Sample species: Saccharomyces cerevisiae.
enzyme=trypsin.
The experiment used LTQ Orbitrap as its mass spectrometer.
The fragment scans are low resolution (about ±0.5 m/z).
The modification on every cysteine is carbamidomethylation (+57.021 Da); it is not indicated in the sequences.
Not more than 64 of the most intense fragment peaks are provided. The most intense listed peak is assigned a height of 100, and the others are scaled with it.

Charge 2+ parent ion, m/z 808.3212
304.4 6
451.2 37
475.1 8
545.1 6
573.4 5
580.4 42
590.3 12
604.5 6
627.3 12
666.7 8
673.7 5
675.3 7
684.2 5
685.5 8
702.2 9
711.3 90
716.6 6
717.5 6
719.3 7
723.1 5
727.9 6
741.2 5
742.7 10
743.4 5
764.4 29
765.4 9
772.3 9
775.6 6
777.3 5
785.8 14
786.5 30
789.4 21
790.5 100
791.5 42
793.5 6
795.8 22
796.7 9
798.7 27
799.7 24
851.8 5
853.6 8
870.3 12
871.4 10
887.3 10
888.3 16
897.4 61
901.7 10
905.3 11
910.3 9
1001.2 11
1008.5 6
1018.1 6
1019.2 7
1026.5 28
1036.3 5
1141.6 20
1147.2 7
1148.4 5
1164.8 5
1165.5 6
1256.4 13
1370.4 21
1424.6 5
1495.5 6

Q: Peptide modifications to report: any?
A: No, none to report.

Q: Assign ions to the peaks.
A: y2 +ER = 304.4, y3 +F = 451.2, y4 +E = 580.4, y5 +M = 711.3, y7 +SV = 897.4, y8 +E = 1026.5, y9 +D = 1141.6, y10 +D = 1256.4, y11 +N = 1370.4, y12²⁺ +N = 742.7, b4 = 475.1, b5 +D = 590.3, b6 +E = 719.3, b8 +SV = 905.3, b9 +M = 1036.3, b10 +E = 1165.5, b6-NH3 = 702.2, b7-NH3 = 789.4, b8-H2O = 887.3, b8-NH3 = 888.3, b9-NH3 = 1019.2, b12-NH3 = 1424.6

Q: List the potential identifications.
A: MNNDDESVMEFER 0.99

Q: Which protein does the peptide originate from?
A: Protein LTO1 (LTO1, P53846), residues 84 to 96.

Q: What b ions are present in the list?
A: b4, b5, b6, b8, b9 and b10.